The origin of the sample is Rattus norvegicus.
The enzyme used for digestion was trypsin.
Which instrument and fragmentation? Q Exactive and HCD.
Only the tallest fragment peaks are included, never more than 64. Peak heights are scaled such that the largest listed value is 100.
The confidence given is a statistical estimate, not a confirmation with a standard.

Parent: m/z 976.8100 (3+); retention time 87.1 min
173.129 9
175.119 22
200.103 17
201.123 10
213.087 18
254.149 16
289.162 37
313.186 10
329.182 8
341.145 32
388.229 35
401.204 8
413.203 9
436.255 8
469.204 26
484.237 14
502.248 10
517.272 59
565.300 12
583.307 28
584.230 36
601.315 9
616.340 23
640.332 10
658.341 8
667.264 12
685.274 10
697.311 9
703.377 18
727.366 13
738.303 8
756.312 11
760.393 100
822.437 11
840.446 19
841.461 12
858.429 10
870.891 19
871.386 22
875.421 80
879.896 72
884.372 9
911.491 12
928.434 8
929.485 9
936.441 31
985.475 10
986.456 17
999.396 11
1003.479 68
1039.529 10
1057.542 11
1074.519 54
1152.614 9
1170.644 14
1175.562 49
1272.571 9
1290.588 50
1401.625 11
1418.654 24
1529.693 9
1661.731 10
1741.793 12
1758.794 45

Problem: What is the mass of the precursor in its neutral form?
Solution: From (m/z − 1.00728) × 3 we get 2927.408 Da.

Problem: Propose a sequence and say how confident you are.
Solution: ASLETVGSLAQLPDQQDTAQDGSVEVNR, 0.99

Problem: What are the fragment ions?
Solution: 173.129 is internal-SL-CO, 175.119 is y1, 200.103 is internal-AQ, 201.123 is internal-SL, 213.087 is internal-PD, 254.149 is b3-H2O, 289.162 is y2, 313.186 is internal-LAQ, 329.182 is internal-GSLA, 341.145 is internal-PDQ, 388.229 is y3, 401.204 is b4, 469.204 is internal-PDQQ, 484.237 is b5-H2O, 502.248 is b5, 517.272 is y4, 583.307 is b6-H2O, 584.230 is internal-PDQQD, 601.315 is b6, 616.340 is y5, 640.332 is b7-H2O, 658.341 is b7, 685.274 is internal-PDQQDT, 703.377 is y6, 727.366 is b8-H2O, 760.393 is y7, 840.446 is b9-H2O, 870.891 is y16-H2O 2+, 871.386 is y16-NH3 2+, 875.421 is y8, 879.896 is y16 2+, 911.491 is b10-H2O, 929.485 is b10, 936.441 is y17 2+, 985.475 is y9-H2O, 986.456 is y9-NH3, 1003.479 is y9, 1039.529 is b11-H2O, 1057.542 is b11, 1074.519 is y10, 1152.614 is b12-H2O, 1170.644 is b12, 1175.562 is y11, 1272.571 is y12-H2O, 1290.588 is y12, 1401.625 is y13-NH3, 1418.654 is y13, 1529.693 is y14-NH3, 1661.731 is y15, 1758.794 is y16

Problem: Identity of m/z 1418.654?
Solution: The ion observed at m/z 1418.654 is y13. It represents the last 13 residues (QDTAQDGSVEVNR), charge 1+.

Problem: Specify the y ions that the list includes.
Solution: y1, y2, y3, y4, y5, y6, y7, y8, y9, y10, y11, y12, y13, y15, y16 and y17.

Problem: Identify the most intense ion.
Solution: The peak at m/z 760.393 is assigned to y7, which represents the last 7 residues (GSVEVNR), charge 1+.

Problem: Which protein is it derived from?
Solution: Golgin A3 (Golga3, D3ZLD5), residues 26 to 53.